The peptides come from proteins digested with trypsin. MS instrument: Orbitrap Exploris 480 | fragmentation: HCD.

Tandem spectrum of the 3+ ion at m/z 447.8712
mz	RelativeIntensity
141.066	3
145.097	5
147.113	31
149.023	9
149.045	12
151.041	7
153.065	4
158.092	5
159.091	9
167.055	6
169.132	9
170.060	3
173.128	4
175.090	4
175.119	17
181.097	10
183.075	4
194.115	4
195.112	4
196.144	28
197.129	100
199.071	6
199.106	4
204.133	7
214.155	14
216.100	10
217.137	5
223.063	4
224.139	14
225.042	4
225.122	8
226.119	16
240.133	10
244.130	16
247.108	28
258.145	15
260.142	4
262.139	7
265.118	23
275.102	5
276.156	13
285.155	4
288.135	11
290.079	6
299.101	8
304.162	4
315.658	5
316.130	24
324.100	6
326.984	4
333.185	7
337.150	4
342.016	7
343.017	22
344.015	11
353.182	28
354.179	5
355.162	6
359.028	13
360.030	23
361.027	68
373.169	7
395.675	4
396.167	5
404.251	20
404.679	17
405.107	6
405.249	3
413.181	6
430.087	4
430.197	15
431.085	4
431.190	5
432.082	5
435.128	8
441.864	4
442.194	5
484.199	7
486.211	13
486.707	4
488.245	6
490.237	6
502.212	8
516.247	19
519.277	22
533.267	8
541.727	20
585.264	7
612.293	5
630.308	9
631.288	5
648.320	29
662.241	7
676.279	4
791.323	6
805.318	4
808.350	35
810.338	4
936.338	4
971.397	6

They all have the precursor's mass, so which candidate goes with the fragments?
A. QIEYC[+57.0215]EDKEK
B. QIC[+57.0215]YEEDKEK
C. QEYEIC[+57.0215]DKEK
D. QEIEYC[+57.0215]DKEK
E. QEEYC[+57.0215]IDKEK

A fits best. How many b and y ions match? 9 for A, 6 for B, 5 for C, 7 for D and 5 for E.

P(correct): 99%
Assignments: 808.350 is y6; 147.113 is y1; 648.320 is y5; 353.182 is b3-H2O; 519.277 is y4; 541.727 is y8-H2O^2+; 404.251 is y3; 516.247 is b4-H2O; 404.679 is y6^2+; 258.145 is y2-H2O; 214.155 is a2; 224.139 is b2-H2O; 276.156 is y2; 486.211 is y7^2+; 630.308 is y5-H2O; 502.212 is internal EDKE; 225.122 is b2-NH3; 405.107 is internal C[+57.0215]ED; 791.323 is y6-NH3; 396.167 is y6-NH3^2+; 631.288 is y5-NH3; 442.194 is prec-NH3^3+; 315.658 is y5-H2O^2+; 194.115 is y3-NH3^2+; 260.142 is y4^2+; 676.279 is b5-H2O; 441.864 is prec-H2O^3+; 805.318 is b6-H2O; 395.675 is y6-H2O^2+